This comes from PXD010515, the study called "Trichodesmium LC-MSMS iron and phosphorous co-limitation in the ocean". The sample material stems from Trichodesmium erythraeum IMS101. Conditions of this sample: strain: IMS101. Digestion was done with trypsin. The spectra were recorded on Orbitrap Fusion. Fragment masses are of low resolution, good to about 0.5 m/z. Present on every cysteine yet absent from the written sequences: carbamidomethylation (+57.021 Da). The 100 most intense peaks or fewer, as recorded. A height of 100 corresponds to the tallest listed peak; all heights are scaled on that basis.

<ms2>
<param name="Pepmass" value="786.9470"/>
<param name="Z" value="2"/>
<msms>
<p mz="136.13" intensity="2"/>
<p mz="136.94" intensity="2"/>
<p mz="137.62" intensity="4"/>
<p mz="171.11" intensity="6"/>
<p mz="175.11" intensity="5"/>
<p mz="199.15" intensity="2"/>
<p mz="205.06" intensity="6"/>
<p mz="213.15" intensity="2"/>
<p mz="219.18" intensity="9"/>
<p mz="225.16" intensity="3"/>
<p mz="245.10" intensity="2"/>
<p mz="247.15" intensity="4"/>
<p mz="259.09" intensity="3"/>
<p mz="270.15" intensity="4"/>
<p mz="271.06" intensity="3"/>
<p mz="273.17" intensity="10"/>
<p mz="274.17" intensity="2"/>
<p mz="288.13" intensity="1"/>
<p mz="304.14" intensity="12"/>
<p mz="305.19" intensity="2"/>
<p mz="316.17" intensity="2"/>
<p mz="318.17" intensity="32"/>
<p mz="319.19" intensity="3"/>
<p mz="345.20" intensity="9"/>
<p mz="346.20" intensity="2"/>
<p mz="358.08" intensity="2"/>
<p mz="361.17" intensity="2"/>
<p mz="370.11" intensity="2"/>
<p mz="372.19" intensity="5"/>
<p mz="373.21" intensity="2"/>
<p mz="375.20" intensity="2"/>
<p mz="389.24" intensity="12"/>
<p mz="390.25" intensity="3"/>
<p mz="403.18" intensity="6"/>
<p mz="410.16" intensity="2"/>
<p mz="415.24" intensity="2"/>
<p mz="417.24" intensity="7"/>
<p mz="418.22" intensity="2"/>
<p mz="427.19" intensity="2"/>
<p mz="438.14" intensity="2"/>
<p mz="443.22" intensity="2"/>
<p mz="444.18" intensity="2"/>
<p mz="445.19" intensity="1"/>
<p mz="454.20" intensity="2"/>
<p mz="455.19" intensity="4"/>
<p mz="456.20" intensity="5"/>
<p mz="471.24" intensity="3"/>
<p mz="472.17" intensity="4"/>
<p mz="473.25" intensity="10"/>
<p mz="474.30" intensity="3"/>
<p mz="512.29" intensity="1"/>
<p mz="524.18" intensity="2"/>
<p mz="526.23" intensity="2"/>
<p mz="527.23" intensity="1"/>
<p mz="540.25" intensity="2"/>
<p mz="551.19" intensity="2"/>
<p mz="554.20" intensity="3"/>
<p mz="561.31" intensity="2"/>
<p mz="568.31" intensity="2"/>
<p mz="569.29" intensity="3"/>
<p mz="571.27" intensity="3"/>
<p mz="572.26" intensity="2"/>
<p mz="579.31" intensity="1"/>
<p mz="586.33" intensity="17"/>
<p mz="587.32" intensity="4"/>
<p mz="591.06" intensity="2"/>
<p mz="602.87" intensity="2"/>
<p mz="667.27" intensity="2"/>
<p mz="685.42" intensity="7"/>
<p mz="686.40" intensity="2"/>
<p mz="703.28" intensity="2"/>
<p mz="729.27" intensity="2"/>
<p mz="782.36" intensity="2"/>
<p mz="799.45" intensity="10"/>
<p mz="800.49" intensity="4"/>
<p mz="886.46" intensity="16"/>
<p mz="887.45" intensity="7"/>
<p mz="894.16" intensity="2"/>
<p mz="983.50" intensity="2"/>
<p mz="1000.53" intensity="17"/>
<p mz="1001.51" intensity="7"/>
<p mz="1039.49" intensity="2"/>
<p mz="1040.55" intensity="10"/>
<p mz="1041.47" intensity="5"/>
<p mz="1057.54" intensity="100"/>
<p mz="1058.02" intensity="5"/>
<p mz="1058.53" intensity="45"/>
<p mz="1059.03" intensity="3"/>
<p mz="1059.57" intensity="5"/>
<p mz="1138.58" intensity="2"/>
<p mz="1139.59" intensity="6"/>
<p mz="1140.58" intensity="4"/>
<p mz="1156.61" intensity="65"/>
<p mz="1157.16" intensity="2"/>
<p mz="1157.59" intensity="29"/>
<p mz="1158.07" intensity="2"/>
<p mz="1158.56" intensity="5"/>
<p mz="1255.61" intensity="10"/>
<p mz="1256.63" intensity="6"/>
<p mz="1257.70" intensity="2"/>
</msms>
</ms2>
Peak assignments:
ion	m/z
y10	1057.54
y11	1156.61
b3	318.17
y5	586.33
y9	1000.53
y8	886.46
a4	389.24
y12	1255.61
y10-NH3	1040.55
y4	473.25
y7	799.45
y3	345.20
y9 13C	1001.51
b4	417.24
y8 13C	887.45
y6	685.42
b2	171.11
y12 13C	1256.63
y11-NH3	1139.59
y10-NH3 13C	1041.47
y4-NH3	456.20
y1	175.11
y2-H2O	270.15
y7 13C	800.49
y11-NH3 13C	1140.58
y4-H2O	455.19
y5 13C	587.32
y4 13C	474.30
y5-NH3	569.29
y6 13C	686.40
y10-H2O	1039.49
b4 13C	418.22
Proposed sequence: IGFVVGNSNVIQGLR
How sure: 99%
Next best: nothing close
PTMs: none; Theoretical neutral mass: 1571.8784 Da; Precursor error: +0.7 ppm; Matched intensity: 61%; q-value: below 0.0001; Order not shown by the fragments: I1-G2, G13-L14